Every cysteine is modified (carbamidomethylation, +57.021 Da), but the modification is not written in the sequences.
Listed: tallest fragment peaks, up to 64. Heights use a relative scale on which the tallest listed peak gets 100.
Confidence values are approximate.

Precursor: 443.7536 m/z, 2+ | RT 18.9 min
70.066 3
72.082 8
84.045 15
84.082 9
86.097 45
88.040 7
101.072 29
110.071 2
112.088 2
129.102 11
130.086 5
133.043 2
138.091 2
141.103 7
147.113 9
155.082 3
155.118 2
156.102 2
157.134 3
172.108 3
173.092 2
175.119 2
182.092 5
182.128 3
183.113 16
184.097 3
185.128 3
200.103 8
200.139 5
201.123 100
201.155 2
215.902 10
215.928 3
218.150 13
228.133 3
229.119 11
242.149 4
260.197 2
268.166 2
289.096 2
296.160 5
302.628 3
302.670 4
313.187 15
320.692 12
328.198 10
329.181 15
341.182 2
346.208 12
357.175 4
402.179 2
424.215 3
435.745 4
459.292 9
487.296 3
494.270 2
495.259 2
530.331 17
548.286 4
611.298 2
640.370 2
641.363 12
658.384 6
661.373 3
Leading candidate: DLQAIQAK
Certainty: 99%
Modifications: none
Chemical formula: C38H67N11O13
Calculated monoisotopic mass: 885.4920 Da
Precursor mass error: +0.8 ppm
Share of listed intensity explained: 73%
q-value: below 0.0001
Labelled peaks:
| m/z | ion |
|---|---|
| 147.113 | y1 |
| 218.150 | y2 |
| 346.208 | y3 |
| 459.292 | y4 |
| 530.331 | y5 |
| 658.384 | y6 |
| 229.119 | b2 |
| 357.175 | b3 |
| 129.102 | y1-18 |
| 130.086 | y1-17 |
| 200.139 | y2-18 |
| 328.198 | y3-18 |
| 641.363 | y6-17 |
| 88.040 | a1 |
| 201.123 | a2 |
| 329.181 | a3 |
| 157.134 | AI-28 internal |
| 172.108 | QA-28 internal |
| 185.128 | AI internal |
| 200.103 | QA internal |
| 242.149 | LQ internal |
| 313.187 | LQA internal |
| 84.045 | imm. Q-17 |
| 84.082 | imm. K-17 |
| 86.097 | imm. L/I |
| 101.072 | imm. Q |

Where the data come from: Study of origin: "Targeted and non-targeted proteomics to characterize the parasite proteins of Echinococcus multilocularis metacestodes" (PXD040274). The sample was sourced from Echinococcus multilocularis. Proteolysis was carried out with trypsin. Tandem mass spectra were obtained by HCD.